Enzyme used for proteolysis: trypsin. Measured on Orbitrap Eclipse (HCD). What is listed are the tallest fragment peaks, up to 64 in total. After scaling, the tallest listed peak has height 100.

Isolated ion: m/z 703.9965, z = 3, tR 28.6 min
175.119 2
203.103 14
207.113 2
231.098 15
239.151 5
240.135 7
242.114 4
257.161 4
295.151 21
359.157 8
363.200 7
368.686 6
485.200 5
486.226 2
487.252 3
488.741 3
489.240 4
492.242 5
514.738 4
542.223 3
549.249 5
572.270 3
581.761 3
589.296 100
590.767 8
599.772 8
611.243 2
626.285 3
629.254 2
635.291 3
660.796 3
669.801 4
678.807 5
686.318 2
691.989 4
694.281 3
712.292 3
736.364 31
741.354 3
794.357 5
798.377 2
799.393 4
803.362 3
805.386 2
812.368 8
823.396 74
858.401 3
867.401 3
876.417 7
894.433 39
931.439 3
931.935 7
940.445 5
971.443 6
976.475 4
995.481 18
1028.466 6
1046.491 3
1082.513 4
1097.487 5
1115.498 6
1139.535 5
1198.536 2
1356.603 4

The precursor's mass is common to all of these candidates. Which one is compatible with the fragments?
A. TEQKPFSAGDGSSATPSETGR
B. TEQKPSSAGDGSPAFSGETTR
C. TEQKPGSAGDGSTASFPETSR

TEQKPGSAGDGSTASFPETSR, labeled C.

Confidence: 99%
Matched peaks:
| m/z | ion |
|---|---|
| 175.119 | y(1) |
| 203.103 | a(2) |
| 231.098 | b(2) |
| 242.114 | internal PGS |
| 257.161 | internal QK |
| 295.151 | y(5)++ |
| 359.157 | b(3) |
| 363.200 | y(3) |
| 368.686 | y(6)++ |
| 485.200 | internal PGSAGD |
| 486.226 | b(10)++ |
| 487.252 | b(4) |
| 489.240 | y(9)-H2O++ |
| 492.242 | y(4) |
| 514.738 | b(11)++ |
| 549.249 | b(12)-H2O++ |
| 572.270 | y(5)-NH3 |
| 589.296 | y(5) |
| 599.772 | b(13)-H2O++ |
| 635.291 | b(14)-H2O++ |
| 678.807 | b(15)-H2O++ |
| 736.364 | y(6) |
| 799.393 | b(8) |
| 803.362 | y(17)-H2O++ |
| 805.386 | y(7)-H2O |
| 812.368 | y(17)++ |
| 823.396 | y(7) |
| 876.417 | y(18)++ |
| 894.433 | y(8) |
| 931.439 | y(19)-H2O++ |
| 931.935 | y(19)-NH3++ |
| 940.445 | y(19)++ |
| 971.443 | b(10) |
| 995.481 | y(9) |
| 1028.466 | b(11) |
| 1082.513 | y(10) |
| 1097.487 | b(12)-H2O |
| 1115.498 | b(12) |
| 1139.535 | y(11) |
| 1198.536 | b(13)-H2O |
| 1356.603 | b(15)-H2O |